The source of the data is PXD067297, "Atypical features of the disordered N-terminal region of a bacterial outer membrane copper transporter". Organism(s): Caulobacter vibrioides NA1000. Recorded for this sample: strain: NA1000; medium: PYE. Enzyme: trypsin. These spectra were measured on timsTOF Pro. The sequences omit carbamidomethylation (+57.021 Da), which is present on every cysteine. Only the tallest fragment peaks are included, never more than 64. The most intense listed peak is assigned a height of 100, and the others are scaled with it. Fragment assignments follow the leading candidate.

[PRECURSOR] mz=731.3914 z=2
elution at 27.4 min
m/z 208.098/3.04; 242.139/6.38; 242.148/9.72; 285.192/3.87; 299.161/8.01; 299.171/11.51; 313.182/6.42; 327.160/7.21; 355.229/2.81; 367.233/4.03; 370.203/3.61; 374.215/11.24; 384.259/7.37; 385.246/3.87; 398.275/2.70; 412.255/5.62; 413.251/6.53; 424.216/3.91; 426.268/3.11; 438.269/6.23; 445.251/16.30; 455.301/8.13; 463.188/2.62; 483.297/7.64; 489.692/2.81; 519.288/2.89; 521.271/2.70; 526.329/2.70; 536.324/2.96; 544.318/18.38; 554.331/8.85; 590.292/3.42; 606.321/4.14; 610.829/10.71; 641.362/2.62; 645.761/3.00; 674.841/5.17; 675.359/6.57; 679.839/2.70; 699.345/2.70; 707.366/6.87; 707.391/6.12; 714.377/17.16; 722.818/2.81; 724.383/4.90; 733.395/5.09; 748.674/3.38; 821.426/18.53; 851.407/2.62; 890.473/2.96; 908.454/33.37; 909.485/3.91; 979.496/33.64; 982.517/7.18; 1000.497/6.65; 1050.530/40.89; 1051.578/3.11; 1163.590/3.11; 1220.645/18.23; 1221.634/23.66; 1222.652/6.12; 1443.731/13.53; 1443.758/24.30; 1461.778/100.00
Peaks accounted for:
b2 242.148
b3 299.171
y3 374.215
a4 384.259
b4 412.255
y4 445.251
b5 483.297
b6-18 536.324
y5 544.318
b6 554.331
y12^2 610.829
b7 641.362
y13^2 674.841
y6 707.391
y7 821.426
y8 908.454
y9 979.496
b10-17 1000.497
y10 1050.530
y12 1220.645
precursor 1461.778
Top hit: LQGLAASNYVAAQR
P(correct): 99%
Chemical formula: C63H104N20O20 | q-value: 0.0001 | From protein: Multidrug resistance efflux pump (CCNA_02174, A0A0H3CA08) | Protein positions: 135-148 | Organism: Caulobacter vibrioides | Stretches of unproven order: A12-R14